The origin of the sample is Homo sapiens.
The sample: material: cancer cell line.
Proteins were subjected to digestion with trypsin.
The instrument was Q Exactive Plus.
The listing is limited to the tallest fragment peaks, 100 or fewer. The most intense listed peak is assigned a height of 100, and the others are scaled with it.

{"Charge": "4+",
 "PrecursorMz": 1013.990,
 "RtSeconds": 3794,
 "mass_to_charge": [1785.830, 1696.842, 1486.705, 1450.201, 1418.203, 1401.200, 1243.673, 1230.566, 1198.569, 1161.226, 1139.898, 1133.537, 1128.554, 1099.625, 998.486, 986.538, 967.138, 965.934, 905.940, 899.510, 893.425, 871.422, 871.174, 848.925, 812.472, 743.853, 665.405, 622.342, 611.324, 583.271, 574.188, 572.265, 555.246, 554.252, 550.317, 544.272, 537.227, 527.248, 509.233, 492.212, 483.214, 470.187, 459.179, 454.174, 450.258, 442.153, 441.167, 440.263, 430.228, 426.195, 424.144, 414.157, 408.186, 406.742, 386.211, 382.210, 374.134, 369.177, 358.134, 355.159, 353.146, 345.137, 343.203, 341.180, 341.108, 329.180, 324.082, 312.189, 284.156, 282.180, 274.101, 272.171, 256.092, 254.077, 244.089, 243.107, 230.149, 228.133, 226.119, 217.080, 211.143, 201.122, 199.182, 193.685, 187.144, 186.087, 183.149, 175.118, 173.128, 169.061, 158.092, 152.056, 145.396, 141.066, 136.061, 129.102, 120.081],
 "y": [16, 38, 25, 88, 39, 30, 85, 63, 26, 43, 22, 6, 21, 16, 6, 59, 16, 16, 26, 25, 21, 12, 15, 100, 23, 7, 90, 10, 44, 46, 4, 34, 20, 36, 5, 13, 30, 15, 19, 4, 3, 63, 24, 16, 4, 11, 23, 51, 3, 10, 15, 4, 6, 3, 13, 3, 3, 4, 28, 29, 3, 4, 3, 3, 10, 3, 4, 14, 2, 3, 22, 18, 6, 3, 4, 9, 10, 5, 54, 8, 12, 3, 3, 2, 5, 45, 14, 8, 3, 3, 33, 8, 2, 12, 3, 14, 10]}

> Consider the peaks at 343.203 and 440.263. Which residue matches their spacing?
A difference of 97.060 is observed; it matches proline (P), residue mass 97.053.

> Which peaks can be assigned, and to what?
175.118 y(1), 272.171 y(2), 343.203 y(3), 440.263 y(4), 665.405 y(6), 812.472 y(7), 406.742 y(7)²⁺, 899.510 y(8), 450.258 y(8)²⁺, 986.538 y(9), 1099.625 y(10), 550.317 y(10)²⁺, 1243.673 y(12), 622.342 y(12)²⁺, 1486.705 y(13), 743.853 y(13)²⁺, 1696.842 y(15), 848.925 y(15)²⁺, 905.940 y(16)²⁺, 1230.566 y(21)²⁺, 1450.201 y(25)²⁺, 967.138 y(25)³⁺, 1161.226 y(30)³⁺, 186.087 b(2), 243.107 b(3), 358.134 b(4), 459.179 b(5), 572.265 b(6), 1198.569 y(21)-CH4SO²⁺, 1418.203 y(25)-CH4SO²⁺, 169.061 b(2)-NH3, 341.108 b(4)-NH3, 441.167 b(5)-H2O, 442.153 b(5)-NH3, 554.252 b(6)-H2O, 555.246 b(6)-NH3, 158.092 a(2), 544.272 a(6), 173.128 internal SL-CO, 183.149 internal LP-CO, 201.122 internal SL, 211.143 internal LP, 217.080 internal DT, 226.119 internal PQ, 230.149 internal TK, 256.092 internal GDT-H2O, 274.101 internal GDT, 312.189 internal TLP, 345.137 internal AGDT, 355.159 internal PQE, 374.134 internal PEM(ox), 454.174 internal PLY(ph), 470.187 internal PQED, 583.271 internal PQEDL, 120.081 imm(F)

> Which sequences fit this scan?
NAGDTLPQEDLPLTKPEM(ox)FENPLY(ph)GSLSSFPKPAPR
Match probability: 99%

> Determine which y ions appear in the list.
y1, y2, y3, y4, y6, y7, y8, y9, y10, y12, y13, y15, y16, y21, y25 and y30.

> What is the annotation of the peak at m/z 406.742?
The peak at m/z 406.742 comes from y(7)²⁺, that is, the last 7 residues (FPKPAPR), charge 2+.